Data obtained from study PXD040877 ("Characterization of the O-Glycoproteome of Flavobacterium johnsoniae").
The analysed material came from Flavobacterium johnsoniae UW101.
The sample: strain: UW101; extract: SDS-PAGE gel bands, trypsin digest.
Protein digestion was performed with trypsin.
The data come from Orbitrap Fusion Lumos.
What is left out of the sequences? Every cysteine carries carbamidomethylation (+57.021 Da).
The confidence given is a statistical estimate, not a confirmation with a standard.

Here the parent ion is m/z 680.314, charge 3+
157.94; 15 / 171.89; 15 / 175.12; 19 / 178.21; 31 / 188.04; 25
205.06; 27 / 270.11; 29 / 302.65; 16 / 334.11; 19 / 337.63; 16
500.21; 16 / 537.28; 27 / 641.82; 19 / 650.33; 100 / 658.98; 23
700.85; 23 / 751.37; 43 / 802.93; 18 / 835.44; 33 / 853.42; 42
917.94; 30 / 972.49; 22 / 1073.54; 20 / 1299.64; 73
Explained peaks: 175.12 -> y_1+, 205.06 -> b_2+, 270.11 -> b_3-CH4SO+, 334.11 -> b_3+, 537.28 -> y_8++, 641.82 -> y_10-NH3++, 650.33 -> y_10++, 658.98 -> precursor-CH4SO+++, 700.85 -> y_11++, 751.37 -> y_12++, 835.44 -> y_6+, 853.42 -> y_14++, 917.94 -> y_15++, 972.49 -> y_7+, 1073.54 -> y_8+, 1299.64 -> y_10+
Best hit: GM[Oxidation]EGFTTPETHNKW[Dioxidation]SLR (strong)
Molecular formula: C87H131N25O30S | Share of listed intensity explained: 78% | Bond coverage: 9 of 16 | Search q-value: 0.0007 | Protein's organism: Flavobacterium johnsoniae | Neutral mass: 2037.920 Da